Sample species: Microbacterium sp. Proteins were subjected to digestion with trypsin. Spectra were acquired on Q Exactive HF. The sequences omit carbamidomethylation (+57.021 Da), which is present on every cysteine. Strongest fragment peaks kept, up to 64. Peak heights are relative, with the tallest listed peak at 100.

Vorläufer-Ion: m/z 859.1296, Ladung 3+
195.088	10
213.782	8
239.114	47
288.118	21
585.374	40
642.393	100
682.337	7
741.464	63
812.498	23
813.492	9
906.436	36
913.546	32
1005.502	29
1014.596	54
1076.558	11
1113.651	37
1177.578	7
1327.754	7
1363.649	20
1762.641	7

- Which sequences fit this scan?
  {"THPAAVAEEVATADVVTTAVGPTVLR": "99%"}

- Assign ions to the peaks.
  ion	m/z
b2	239.11
TAD internal	288.12
y5	585.37
y6	642.39
b14++	682.34
y7	741.46
y8	812.50
b9	906.44
y9	913.55
b10	1005.50
y10	1014.60
y11	1113.65
b12	1177.58
y13	1327.75
b14	1363.65

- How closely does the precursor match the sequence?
  From the calculated m/z, 859.1291, an error of +0.6 ppm follows.